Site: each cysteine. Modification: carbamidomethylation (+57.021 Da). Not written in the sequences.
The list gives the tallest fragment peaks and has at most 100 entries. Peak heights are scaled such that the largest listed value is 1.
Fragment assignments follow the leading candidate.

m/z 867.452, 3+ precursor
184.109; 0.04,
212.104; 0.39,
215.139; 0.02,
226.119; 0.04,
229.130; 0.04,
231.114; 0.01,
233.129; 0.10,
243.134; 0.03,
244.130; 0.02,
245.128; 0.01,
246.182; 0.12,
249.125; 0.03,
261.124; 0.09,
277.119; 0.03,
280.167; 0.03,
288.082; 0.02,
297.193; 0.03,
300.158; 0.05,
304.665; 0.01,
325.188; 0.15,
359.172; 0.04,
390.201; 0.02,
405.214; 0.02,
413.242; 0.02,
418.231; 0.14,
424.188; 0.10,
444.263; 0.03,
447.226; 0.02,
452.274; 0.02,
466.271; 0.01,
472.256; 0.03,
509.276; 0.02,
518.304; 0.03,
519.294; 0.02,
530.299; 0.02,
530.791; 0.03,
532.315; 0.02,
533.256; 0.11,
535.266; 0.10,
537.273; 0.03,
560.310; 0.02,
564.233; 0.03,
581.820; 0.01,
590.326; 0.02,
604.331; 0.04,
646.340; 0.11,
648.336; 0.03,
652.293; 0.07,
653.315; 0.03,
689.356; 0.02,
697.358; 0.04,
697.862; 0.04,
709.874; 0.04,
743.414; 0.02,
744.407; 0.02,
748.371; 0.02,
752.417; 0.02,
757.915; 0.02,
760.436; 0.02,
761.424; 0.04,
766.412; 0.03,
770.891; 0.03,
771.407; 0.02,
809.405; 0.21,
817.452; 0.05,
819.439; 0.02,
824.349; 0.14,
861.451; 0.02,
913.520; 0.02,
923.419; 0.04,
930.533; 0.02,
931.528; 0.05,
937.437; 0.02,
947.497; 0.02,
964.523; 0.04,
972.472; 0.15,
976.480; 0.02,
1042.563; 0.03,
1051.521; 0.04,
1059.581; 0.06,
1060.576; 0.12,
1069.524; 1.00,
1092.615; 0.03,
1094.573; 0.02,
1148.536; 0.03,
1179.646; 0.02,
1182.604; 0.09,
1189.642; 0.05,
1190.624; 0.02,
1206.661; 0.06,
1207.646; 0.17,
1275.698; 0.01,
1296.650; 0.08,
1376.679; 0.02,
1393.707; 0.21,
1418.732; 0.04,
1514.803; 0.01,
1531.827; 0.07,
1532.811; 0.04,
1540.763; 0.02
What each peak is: 184.109 = int(PN-CO), 212.104 = int(PN), 215.139 = int(EL-CO), 226.119 = b2-H2O, 233.129 = int(PY-CO), 243.134 = int(EL), 244.130 = b2, 245.128 = int(FP), 246.182 = y2, 249.125 = int(FE-CO), 261.124 = int(PY), 277.119 = int(FE), 288.082 = int(DGD), 300.158 = int(ELG), 325.188 = int(PNL), 359.172 = int(FPN), 390.201 = int(FEL), 405.214 = y7^2, 413.242 = int(ELGL), 418.231 = y4, 424.188 = int(PYY), 447.226 = int(FELG), 466.271 = b8^2, 472.256 = int(FPNL), 519.294 = b4, 530.791 = b9^2, 533.256 = y5, 535.266 = y9^2, 537.273 = int(LPYY), 604.331 = b10^2, 646.340 = y6, 648.336 = b5, 697.358 = y12^2, 697.862 = y12^2 isotope, 709.874 = b12^2, 743.414 = b6-H2O, 744.407 = b6-NH3, 748.371 = int(PNLPYY), 761.424 = b6, 766.412 = b13^2, 770.891 = y13^2, 809.405 = y7, 861.451 = parent-H2O^3, 913.520 = b8-H2O, 931.528 = b8, 972.472 = y8, 1042.563 = b9-H2O, 1051.521 = y9-H2O, 1060.576 = b9, 1069.524 = y9, 1179.646 = a10, 1182.604 = y10, 1189.642 = b10-H2O, 1190.624 = b10-NH3, 1207.646 = b10, 1296.650 = y11, 1376.679 = y12-NH3, 1393.707 = y12, 1418.732 = b12, 1514.803 = b13-NH3, 1531.827 = b13, 1540.763 = y13
Proposed peptide: N[Deamidated]KKFELGLEFPNLPYYIDGDVK (95%)
Chemical formula: C123H182N26O36; Calculated monoisotopic mass: 2599.3210 Da; Bonds covered: 16 of 21; Source protein: Glutathione S-transferase class-mu 26 kDa isozyme (P08515); Location: 43-64; Measured neutral mass: 2599.334 Da

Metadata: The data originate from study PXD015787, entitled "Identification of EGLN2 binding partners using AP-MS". Sampled organism(s): Homo sapiens. The protease used was trypsin. Spectra were recorded on Q Exactive using HCD fragmentation.